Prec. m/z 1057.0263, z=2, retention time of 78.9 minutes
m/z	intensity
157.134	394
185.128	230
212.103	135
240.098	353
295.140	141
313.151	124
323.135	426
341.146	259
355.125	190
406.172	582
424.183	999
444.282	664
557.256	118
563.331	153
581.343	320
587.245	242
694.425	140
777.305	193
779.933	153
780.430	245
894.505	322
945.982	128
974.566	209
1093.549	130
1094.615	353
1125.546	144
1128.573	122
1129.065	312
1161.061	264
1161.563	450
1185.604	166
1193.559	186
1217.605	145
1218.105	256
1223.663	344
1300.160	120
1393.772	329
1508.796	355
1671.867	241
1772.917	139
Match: [Formyl]-NPTTYDGLESIAEIHPSIK
ID confidence: 0.85
Other candidates: other (0.15)
Elemental formula: C93H145N23O33
Theoretical neutral mass: 2112.0375 Da
Precursor mass error: +0.3 ppm
Share of listed intensity explained: 62%
Cleavages seen: 12 of 18
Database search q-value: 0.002
Observed mass: 2112.038 Da
Residues whose order the peaks leave open: N1-P2, S10-I11, A12-E13, P16-K19
Assignments:
int(IA-CO)	157.134
int(IA)	185.128
a2	212.103
b2	240.098
a3	313.151
b3-H2O	323.135
b3	341.146
b4-H2O	424.183
y4	444.282
y5-H2O	563.331
y5	581.343
b5-H2O	587.245
y6	694.425
b7	777.305
y8	894.505
y10	1094.615
y11	1223.663
y13	1393.772
y14	1508.796
y15	1671.867
y16	1772.917

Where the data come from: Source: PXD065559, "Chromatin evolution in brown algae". Sample details: organism: Undaria pinnatifida; medium: Provasoli enriched seawater; extract: acid-extracted histones, in-gel trypsin digest; method: Orbitrap Astral, data-dependent acquisition. The protease used was trypsin. Dissociation method: HCD.